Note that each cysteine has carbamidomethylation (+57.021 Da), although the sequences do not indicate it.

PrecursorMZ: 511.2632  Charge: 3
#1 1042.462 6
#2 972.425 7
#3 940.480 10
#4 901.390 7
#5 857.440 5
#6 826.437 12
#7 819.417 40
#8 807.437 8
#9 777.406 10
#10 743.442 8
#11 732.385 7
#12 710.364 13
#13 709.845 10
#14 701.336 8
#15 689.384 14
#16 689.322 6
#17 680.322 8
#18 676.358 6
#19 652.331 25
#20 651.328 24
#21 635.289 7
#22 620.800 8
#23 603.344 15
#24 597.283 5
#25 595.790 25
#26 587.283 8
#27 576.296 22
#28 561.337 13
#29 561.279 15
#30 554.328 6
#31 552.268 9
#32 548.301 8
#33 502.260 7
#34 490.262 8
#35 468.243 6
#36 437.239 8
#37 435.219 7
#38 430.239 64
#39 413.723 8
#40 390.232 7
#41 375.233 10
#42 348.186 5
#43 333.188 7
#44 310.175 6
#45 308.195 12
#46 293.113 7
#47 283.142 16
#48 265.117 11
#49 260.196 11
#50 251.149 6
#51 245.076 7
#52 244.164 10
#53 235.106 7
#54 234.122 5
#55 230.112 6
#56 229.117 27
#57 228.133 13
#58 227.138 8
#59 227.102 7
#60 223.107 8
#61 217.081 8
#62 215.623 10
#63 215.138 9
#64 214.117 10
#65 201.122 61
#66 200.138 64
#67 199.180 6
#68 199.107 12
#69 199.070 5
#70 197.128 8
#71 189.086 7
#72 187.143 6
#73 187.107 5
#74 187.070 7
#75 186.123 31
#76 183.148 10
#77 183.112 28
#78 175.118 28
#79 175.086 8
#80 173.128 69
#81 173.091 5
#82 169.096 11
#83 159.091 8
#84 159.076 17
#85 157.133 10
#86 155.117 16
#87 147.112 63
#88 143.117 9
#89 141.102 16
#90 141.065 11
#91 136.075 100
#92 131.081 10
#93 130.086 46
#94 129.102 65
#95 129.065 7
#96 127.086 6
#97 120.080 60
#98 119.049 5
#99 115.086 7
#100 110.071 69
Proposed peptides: {"LDLSYNHLGESGVK": 0.99}
Mods: none
Chemical formula: C67H106N18O23
Monoisotopic mass: 1530.7678 Da
Error: -0.0 ppm
Bond coverage: 9 of 13
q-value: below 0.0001
Order not fixed by the main ion series: S4-Y5, G9-E10, S11-V13
Identified fragments: 110.071: imm. H, 129.102: y1-H2O, 130.086: y1-NH3, 136.075: imm. Y, 147.112: y1, 187.107: y4-NH3++, 201.122: a2, 229.117: b2, 390.232: y4, 413.723: y8++, 576.296: y6, 587.283: y11-NH3++, 595.790: y11++, 635.289: b12-NH3++, 652.331: y12++, 689.384: y7, 701.336: y13-NH3++, 709.845: y13++, 826.437: y8, 940.480: y9

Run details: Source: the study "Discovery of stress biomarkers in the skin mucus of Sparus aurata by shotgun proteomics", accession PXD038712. The biological source of the sample is Sparus aurata. The sample: material: skin mucus; treatment: hypoxia. Cleavage enzyme: trypsin. Source instrument: Q Exactive.